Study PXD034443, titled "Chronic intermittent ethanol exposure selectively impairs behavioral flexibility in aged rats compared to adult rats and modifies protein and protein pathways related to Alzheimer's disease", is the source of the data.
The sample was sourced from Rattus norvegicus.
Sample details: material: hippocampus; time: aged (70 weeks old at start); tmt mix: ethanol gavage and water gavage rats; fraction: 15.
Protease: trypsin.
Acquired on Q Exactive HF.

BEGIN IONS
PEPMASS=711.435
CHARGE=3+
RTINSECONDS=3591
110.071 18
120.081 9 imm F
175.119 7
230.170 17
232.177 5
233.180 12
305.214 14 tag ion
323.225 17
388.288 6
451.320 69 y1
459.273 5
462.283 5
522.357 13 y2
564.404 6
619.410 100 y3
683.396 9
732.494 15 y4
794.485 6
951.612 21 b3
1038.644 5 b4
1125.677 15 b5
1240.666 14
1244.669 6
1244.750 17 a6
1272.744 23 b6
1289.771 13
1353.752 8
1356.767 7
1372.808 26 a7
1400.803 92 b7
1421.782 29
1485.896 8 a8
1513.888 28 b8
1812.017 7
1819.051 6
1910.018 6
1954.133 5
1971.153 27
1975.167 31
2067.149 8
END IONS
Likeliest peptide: (+304.21)-K(+304.21)VN(+0.98)SSFQLPAK(+304.21) 0.98
Chemical formula: C79[13C]21H165N17[15N]6O26
Backbone bonds with an ion: 8 of 10
Species: Rattus norvegicus
Measured neutral mass: 2131.283 Da
Order not shown by the fragments: K1-N3